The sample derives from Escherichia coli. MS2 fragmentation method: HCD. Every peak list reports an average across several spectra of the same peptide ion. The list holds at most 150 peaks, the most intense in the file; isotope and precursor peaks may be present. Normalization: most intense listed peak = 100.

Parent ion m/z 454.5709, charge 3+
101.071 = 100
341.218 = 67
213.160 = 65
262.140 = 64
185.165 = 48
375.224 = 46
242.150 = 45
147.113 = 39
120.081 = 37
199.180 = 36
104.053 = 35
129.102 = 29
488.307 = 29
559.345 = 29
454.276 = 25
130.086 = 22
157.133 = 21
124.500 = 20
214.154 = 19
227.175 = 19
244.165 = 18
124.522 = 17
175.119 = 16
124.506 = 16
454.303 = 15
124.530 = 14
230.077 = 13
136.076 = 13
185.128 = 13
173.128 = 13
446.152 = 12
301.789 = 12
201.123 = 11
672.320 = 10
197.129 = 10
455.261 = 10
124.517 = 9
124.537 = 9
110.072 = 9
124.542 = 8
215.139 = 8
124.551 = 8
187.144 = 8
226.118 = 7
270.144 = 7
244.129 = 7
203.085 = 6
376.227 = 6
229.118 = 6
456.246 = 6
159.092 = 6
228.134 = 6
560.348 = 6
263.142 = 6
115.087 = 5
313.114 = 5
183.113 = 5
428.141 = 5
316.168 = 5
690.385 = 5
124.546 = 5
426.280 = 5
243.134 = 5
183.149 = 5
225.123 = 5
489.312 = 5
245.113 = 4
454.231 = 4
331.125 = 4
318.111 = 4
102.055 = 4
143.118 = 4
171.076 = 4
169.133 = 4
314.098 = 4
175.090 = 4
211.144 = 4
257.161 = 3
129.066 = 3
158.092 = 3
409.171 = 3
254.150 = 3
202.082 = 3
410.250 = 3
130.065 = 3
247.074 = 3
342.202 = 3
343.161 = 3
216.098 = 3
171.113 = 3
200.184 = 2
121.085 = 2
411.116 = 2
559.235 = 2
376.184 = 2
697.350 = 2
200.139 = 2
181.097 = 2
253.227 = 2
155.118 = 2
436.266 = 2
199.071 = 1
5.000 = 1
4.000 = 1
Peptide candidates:
* LLNDTDMAIIDK (confidence 0.99)
Mods: none | Chemical formula: C58H100N14O21S | Stretches of unproven order: T5-D6
Assignments: 104.053 (immonium M) | 129.102 (y1-18) | 130.086 (y1-17) | 147.113 (y1) | 199.180 (a2) | 200.184 (a2 iso1) | 227.175 (b2) | 244.129 (y2-18) | 245.113 (y2-17) | 262.140 (y2) | 263.142 (y2 iso1) | 313.114 (internal NDT-18) | 316.168 (internal MAI) | 318.111 (internal DMA) | 331.125 (internal NDT) | 341.218 (b3) | 342.202 (internal IID) | 343.161 (internal LND) | 375.224 (y3) | 376.227 (y3 iso1) | 446.152 (internal NDTD) | 456.246 (b4) | 488.307 (y4) | 489.312 (y4 iso1) | 559.345 (y5) | 560.348 (y5 iso1) | 672.320 (b6) | 690.385 (y6)